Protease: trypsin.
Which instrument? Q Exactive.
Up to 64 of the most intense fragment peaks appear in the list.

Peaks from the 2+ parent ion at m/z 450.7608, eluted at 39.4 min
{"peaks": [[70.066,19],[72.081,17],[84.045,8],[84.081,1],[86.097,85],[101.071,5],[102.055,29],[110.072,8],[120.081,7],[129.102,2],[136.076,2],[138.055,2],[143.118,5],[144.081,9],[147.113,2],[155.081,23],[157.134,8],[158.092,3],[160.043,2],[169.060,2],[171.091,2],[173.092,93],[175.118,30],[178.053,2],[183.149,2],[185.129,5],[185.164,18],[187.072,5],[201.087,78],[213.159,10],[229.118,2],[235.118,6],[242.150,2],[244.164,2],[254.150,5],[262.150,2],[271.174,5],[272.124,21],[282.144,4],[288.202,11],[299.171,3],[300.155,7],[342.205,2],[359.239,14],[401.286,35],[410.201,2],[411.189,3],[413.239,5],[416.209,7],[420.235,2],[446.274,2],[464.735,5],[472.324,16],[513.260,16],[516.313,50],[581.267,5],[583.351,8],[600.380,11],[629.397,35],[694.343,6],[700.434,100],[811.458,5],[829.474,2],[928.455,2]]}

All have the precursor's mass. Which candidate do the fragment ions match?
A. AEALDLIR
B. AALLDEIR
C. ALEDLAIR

Best fit: A
Count of matched b and y ions: 9 for A, 3 for B and 6 for C.

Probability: 0.85
Runners-up: AEALDILR (0.10)
Assigned peaks (first sequence): 175.118 is y1, 288.202 is y2, 401.286 is y3, 516.313 is y4, 629.397 is y5, 700.434 is y6, 829.474 is y7, 201.087 is b2, 272.124 is b3, 158.092 is y1-NH3, 271.174 is y2-NH3, 342.205 is y6-NH3²⁺, 173.092 is a2, 157.134 is int. AL-CO, 185.129 is int. AL, 229.118 is int. LD, 300.155 is int. ALD, 413.239 is int. ALDL, 84.045 is E-H2O immonium, 86.097 is L/I immonium, 102.055 is E immonium